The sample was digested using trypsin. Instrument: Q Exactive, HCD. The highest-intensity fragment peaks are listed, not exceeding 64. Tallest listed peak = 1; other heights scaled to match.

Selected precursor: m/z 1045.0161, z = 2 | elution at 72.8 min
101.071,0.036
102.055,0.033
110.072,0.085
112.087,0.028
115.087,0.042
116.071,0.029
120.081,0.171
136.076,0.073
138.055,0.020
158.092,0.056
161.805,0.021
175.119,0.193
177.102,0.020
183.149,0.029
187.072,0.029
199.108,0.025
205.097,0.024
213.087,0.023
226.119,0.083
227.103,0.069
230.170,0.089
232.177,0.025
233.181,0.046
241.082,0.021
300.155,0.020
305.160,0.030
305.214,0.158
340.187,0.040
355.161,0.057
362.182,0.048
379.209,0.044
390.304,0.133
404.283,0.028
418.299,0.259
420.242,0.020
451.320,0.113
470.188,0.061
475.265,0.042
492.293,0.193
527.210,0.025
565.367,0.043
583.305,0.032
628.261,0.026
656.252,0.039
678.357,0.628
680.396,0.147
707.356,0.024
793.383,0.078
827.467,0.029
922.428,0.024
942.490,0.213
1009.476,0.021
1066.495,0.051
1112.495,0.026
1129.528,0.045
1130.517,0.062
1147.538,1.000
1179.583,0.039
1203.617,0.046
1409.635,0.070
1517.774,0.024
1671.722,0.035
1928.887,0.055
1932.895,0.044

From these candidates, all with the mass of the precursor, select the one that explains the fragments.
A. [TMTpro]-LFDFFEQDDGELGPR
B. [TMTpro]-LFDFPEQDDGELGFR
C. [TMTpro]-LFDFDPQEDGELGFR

Answer: C, [TMTpro]-LFDFDPQEDGELGFR.

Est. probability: 99%
Annotation: immonium Q (101.071), immonium E (102.055), immonium R-NH3 (112.087), immonium F (120.081), y1-NH3 (158.092), y1 (175.119), internal-GF-CO (177.102), internal-GE (187.072), internal-GF (205.097), internal-DP (213.087), internal-PQ (226.119), internal-GEL (300.155), y2-NH3 (305.160), tag ion (305.214), internal-PQE (355.161), y3-NH3 (362.182), y3 (379.209), a1 (390.304), b1 (418.299), internal-DPQE (470.188), y4-NH3 (475.265), y4 (492.293), internal-PQEDG (527.210), b2 (565.367), internal-PQEDGE (656.252), y6 (678.357), b3 (680.396), y7 (793.383), b4 (827.467), y8 (922.428), b5 (942.490), y10-H2O (1129.528), y10-NH3 (1130.517), y10 (1147.538), y12 (1409.635), y14 (1671.722)